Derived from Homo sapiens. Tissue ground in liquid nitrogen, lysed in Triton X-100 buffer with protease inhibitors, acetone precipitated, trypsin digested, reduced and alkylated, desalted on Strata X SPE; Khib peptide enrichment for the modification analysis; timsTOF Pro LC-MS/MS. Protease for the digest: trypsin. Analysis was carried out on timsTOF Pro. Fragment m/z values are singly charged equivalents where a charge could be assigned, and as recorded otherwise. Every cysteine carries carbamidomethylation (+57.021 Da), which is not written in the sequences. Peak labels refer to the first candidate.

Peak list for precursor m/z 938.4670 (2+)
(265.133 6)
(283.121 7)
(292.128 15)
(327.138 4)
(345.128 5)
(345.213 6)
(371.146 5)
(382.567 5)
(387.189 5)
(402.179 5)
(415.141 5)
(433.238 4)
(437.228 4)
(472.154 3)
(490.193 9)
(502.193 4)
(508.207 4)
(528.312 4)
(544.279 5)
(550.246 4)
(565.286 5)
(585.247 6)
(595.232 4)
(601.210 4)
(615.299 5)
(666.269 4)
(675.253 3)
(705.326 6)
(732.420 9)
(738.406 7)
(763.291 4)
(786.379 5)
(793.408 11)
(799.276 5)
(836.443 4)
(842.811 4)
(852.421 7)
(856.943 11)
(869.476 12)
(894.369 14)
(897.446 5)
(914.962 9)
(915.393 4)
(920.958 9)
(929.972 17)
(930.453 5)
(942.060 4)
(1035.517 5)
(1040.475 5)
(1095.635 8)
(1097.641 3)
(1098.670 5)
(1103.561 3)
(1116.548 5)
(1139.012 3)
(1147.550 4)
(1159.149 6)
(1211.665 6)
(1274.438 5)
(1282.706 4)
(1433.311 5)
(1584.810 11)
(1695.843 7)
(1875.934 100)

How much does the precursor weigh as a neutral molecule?
The calculation (m/z − 1.00728) × 2 returns 1874.919 Da.

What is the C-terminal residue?
Lysine [K].

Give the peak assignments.
- 433.238: y4
- 869.476: y7
- 1095.635: y9
- 1584.810: y14
- 856.943: y15^2+
- 292.128: b2
- 508.207: b4
- 595.232: b5
- 666.269: b6
- 894.369: b8
- 786.379: b13^2+
- 528.312: y5-H2O
- 852.421: y7-NH3
- 1695.843: y15-NH3
- 490.193: b4-H2O
- 763.291: b7-H2O
- 1875.934: prec
- 387.189: int SADL
- 437.228: int IHW
- 565.286: int HWLQ

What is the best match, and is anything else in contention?
* YQSESADLIHWLQSAK (prob. 99%)

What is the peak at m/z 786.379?
That peak, m/z 786.379, is b13^2+: the first 13 residues (YQSESADLIHWLQ), charge 2+.

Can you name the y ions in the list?
y4, y7, y9, y14 and y15.

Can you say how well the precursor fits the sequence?
m/z calculated: 938.4654. Resulting error: +1.7 ppm.

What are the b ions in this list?
b2, b4, b5, b6, b8 and b13.